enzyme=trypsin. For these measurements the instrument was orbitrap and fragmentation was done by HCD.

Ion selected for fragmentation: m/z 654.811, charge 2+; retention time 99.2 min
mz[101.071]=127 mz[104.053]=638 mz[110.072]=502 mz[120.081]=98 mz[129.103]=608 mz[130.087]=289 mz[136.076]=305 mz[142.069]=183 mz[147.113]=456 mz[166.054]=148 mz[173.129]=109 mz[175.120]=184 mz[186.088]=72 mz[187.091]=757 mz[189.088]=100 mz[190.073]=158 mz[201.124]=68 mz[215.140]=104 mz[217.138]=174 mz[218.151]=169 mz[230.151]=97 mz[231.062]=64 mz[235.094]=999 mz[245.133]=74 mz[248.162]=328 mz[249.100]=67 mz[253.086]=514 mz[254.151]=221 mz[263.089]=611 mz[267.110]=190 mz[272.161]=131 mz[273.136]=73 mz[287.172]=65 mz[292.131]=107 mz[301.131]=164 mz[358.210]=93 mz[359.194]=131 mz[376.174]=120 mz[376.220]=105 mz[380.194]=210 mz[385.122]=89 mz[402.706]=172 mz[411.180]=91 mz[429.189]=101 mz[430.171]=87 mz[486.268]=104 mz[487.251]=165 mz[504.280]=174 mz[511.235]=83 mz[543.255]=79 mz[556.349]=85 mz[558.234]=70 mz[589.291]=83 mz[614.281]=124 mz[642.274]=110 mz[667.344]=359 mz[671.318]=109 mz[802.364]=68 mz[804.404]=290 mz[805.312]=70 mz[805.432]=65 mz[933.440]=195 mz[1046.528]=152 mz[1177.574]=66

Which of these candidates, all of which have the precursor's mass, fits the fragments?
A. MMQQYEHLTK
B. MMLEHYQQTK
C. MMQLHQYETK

MMLEHYQQTK (B). Counting the matched b and y ions gives 6 for A, 14 for B and 6 for C.

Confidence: 0.99
Ions assigned: 147.113 = y1, 248.162 = y2, 376.220 = y3, 504.280 = y4, 667.344 = y5, 804.404 = y6, 402.706 = y6^2, 933.440 = y7, 1046.528 = y8, 1177.574 = y9, 589.291 = y9^2, 263.089 = b2, 376.174 = b3, 642.274 = b5, 129.103 = y1-H2O, 130.087 = y1-NH3, 230.151 = y2-H2O, 358.210 = y3-H2O, 359.194 = y3-NH3, 486.268 = y4-H2O, 487.251 = y4-NH3, 235.094 = a2, 614.281 = a5, 217.138 = internal-ML-CO, 245.133 = internal-ML, 249.100 = internal-EH-H2O, 267.110 = internal-EH, 273.136 = internal-HY-CO, 292.131 = internal-YQ, 301.131 = internal-HY, 380.194 = internal-LEH, 429.189 = internal-HYQ, 430.171 = internal-EHY, 511.235 = internal-MLEH, 543.255 = internal-LEHY, 558.234 = internal-EHYQ, 101.071 = Imm-Q, 104.053 = Imm-M, 110.072 = Imm-H, 136.076 = Imm-Y